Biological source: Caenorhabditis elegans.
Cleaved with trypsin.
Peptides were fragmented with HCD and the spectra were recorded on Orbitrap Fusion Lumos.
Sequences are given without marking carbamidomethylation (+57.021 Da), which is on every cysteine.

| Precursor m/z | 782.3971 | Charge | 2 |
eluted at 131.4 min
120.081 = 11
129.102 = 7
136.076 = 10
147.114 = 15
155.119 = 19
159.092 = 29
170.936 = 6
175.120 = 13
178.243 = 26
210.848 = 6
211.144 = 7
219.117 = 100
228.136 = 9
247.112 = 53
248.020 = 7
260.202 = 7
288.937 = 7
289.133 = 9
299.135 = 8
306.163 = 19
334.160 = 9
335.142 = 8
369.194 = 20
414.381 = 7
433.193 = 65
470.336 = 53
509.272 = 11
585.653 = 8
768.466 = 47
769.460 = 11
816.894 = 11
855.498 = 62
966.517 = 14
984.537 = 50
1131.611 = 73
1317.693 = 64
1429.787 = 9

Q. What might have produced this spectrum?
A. M[Oxidation]VWFESPSNPLLK [secure, 99%]

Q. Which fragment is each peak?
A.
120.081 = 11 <immonium F>
129.102 = 7 <y1-H2O>
136.076 = 10 <n/a>
147.114 = 15 <y1>
155.119 = 19 <n/a>
159.092 = 29 <immonium W>
170.936 = 6 <n/a>
175.120 = 13 <n/a>
178.243 = 26 <n/a>
210.848 = 6 <n/a>
211.144 = 7 <int(PL)>
219.117 = 100 <a2>
228.136 = 9 <n/a>
247.112 = 53 <b2>
248.020 = 7 <n/a>
260.202 = 7 <y2>
288.937 = 7 <n/a>
289.133 = 9 <n/a>
299.135 = 8 <int(PSN)>
306.163 = 19 <int(WF-CO)>
334.160 = 9 <int(WF)>
335.142 = 8 <n/a>
369.194 = 20 <b3-CH4SO>
414.381 = 7 <n/a>
433.193 = 65 <b3>
470.336 = 53 <y4>
509.272 = 11 <int(PSNPL)>
585.653 = 8 <n/a>
768.466 = 47 <y7>
769.460 = 11 <n/a>
816.894 = 11 <n/a>
855.498 = 62 <y8>
966.517 = 14 <n/a>
984.537 = 50 <y9>
1131.611 = 73 <y10>
1317.693 = 64 <y11>
1429.787 = 9 <n/a>

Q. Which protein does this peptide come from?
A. Putative cystathionine gamma-lyase 2 (cth-2, P55216), residues 143 to 155 (not unique: other genes encoding it, 1).